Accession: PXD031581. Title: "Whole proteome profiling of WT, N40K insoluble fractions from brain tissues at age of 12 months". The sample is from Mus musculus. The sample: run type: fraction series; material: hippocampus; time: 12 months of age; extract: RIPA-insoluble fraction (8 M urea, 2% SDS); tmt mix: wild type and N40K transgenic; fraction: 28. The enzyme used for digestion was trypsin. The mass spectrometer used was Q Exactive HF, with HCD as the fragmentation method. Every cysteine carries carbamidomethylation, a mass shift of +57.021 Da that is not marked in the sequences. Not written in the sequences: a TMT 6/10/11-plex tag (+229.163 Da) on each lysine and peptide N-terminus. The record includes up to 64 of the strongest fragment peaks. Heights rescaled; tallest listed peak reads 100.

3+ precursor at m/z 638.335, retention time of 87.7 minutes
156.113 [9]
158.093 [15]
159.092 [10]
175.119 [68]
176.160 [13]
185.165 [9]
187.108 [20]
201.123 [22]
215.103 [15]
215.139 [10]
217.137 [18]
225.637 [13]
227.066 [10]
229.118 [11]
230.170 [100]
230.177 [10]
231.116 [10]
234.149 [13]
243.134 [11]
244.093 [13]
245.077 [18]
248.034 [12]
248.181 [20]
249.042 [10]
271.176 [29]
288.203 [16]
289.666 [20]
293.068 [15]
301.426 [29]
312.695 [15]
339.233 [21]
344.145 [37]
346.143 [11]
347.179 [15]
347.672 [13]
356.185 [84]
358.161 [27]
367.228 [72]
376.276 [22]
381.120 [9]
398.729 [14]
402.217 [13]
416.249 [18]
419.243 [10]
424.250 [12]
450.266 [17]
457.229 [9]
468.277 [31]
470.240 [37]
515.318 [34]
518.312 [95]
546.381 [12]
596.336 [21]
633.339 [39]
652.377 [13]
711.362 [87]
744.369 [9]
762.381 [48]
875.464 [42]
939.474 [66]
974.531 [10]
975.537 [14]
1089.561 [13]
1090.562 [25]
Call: HTQDIDVIEDVMLR - 90%
Mods: only the fixed ones | Molecular formula: C79[13C]4H138N21[15N]O27S | Calculated monoisotopic mass: 1911.9927 Da | Explained intensity: 78% | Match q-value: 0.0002
Matched peaks:
mz,ion
158.093,y1-NH3
175.119,y1
187.108,internal DV-CO
201.123,internal DI-CO
215.103,internal DV
215.139,internal IE-CO
225.637,b2-H2O^2
227.066,internal ED-H2O
229.118,internal DI
230.170,intact tag
231.116,internal VM
243.134,internal IE
244.093,internal QD
245.077,internal ED
271.176,y2-NH3
288.203,y2
289.666,b3-H2O^2
339.233,a1
344.145,internal DID
346.143,internal DVM
347.179,b4-H2O^2
347.672,b4-NH3^2
356.185,b4^2
358.161,internal IED
367.228,b1
402.217,y3-NH3
419.243,y3
450.266,b2-H2O
457.229,internal DVIE
468.277,b2
470.240,b6^2
518.312,y4
596.336,b3
633.339,y5
711.362,b4
744.369,y6-H2O
762.381,y6
875.464,y7
939.474,b6
974.531,y8
1089.561,y9